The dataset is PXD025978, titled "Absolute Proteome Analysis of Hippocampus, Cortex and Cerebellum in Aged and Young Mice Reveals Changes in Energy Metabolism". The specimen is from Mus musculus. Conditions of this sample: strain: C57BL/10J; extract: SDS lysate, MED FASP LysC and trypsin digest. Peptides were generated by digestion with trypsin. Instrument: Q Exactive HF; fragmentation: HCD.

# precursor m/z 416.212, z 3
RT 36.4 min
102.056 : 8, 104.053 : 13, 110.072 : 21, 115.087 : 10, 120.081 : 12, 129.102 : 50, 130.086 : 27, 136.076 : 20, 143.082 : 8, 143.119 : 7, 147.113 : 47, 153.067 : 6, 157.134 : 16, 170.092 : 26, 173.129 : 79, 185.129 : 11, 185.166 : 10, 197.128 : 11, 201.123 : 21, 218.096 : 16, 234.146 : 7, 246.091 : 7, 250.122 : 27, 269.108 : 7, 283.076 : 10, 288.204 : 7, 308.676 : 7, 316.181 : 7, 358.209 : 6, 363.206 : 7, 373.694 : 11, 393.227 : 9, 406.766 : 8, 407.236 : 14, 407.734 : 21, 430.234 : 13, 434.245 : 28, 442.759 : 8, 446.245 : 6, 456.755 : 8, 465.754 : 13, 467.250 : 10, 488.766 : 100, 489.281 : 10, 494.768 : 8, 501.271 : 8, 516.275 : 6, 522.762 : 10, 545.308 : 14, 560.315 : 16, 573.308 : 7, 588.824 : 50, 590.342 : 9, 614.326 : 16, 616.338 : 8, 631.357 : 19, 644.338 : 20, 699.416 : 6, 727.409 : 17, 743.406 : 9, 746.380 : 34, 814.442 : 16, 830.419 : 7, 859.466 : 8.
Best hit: NMAALDAADRAK - almost certain
Backbone bonds with an ion: 8 of 11 | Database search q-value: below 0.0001 | Order taken from the database: N1-M2, D9-A11
Assignments: {"y1": 147.113, "y4": 489.281, "y5": 560.315, "y6": 631.357, "y6^2": 316.181, "y7": 746.380, "y7^2": 373.694, "y8": 859.466, "y8^2": 430.234, "y9^2": 465.754, "y10^2": 501.271, "b2": 246.091, "y1-18": 129.102, "y1-17": 130.086, "y2-17": 201.123, "y6-17": 614.326, "a2": 218.096, "imm(M)": 104.053}